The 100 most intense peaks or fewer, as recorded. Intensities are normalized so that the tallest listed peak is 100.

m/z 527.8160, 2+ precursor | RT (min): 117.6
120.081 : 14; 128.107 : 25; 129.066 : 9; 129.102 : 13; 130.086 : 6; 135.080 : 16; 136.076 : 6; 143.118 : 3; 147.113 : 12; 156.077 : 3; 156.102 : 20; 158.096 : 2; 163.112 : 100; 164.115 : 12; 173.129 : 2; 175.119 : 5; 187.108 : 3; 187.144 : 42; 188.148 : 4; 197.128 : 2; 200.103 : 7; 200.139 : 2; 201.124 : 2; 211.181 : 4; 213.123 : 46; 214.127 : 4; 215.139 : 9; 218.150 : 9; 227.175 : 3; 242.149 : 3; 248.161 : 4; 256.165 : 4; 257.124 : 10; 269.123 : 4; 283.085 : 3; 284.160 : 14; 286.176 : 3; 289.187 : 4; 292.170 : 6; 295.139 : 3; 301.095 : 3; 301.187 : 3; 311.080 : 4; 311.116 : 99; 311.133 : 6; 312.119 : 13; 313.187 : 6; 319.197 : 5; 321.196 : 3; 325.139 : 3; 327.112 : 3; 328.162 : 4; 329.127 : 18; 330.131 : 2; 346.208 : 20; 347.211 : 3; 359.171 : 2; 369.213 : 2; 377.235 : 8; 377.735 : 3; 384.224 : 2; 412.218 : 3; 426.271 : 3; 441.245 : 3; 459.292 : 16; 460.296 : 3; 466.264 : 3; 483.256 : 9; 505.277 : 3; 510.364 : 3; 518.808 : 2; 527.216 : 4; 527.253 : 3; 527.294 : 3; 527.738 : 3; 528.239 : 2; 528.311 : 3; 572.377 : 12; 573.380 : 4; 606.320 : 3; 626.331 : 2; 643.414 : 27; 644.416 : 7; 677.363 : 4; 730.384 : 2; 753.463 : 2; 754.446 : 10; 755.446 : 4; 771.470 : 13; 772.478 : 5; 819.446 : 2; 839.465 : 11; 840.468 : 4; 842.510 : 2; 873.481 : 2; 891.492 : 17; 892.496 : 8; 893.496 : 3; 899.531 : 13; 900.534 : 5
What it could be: {"[Acetyl]-LGAQALLGAAK": 0.90}
Mods: acetylation on the N-terminus
Molecular formula: C47H83N13O14
Theoretical neutral mass: 1053.6182 Da
Intensity explained: 43%
Cleavages seen: 10 of 10
Observed mass: 1053.617 Da
Marked peaks:
128.107	a1
129.102	y1-H2O
130.086	y1-NH3
147.113	y1
156.102	b1
200.103	internal-GAA
200.139	y2-H2O
201.124	y2-NH3
213.123	b2
214.127	b2 13C
218.150	y2
242.149	internal-LGA
256.165	a3
257.124	internal-GAQ
284.160	b3
289.187	y3
313.187	internal-QAL
328.162	internal-GAQA
346.208	y4
347.211	y4 13C
384.224	a4
412.218	b4
426.271	internal-QALL
459.292	y5
460.296	y5 13C
483.256	b5
518.808	parent-H2O 2+
572.377	y6
573.380	y6 13C
643.414	y7
644.416	y7 13C
754.446	y8-NH3
755.446	y8-NH3 13C
771.470	y8
772.478	y8 13C
842.510	y9
891.492	b10-NH3
892.496	b10-NH3 13C
893.496	b10-NH3 13C2
899.531	y10
900.534	y10 13C

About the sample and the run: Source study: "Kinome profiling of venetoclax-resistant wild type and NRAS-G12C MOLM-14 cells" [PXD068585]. This sample is of Homo sapiens origin. The study asks how acute myeloid leukemia cells become resistant to venetoclax and gilteritinib, with RAS pathway stimulation as the suspected cause. Kinome profiling by multiplexed kinase inhibitor bead enrichment compared MOLM-14 cells with wild type or G12C-mutant NRAS, either treatment-naive or venetoclax resistant. Proteins were proteolysed with trypsin. Instrument used: Q Exactive HF. Fragmentation used: HCD.